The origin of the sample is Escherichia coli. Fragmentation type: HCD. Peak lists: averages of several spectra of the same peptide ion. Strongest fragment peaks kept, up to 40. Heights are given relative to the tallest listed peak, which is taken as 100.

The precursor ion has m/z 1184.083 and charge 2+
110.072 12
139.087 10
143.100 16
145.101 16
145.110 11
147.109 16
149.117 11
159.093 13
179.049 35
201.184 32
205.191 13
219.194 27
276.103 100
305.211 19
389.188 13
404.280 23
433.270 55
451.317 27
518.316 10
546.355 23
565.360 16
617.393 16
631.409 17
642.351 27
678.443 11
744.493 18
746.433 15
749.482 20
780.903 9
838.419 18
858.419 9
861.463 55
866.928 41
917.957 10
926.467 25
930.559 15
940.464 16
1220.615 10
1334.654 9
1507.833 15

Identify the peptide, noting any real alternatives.
(itraq8)-VNLIGEHTDYNDGFVLPC(cam)
Confidence: 0.99

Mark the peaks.
110.072 (H immonium), 179.049 (y1), 276.103 (y2), 305.211 (tag ion), 389.188 (y3), 404.280 (b1), 631.409 (b3), 642.351 (b9^2), 744.493 (b4), 780.903 (b11^2), 838.419 (b12^2), 858.419 (b13-NH3^2), 866.928 (b13^2), 930.559 (b6), 940.464 (b14^2)

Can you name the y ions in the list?
y1, y2 and y3.

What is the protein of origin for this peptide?
Galactokinase (galK, P0A6T3), residues 29 to 46.

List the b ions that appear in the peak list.
b1, b3, b4, b6, b9, b11, b12, b13 and b14.

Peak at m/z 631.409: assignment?
The peak at m/z 631.409 is assigned to b3, which represents the first 3 residues (VNL), charge 1+.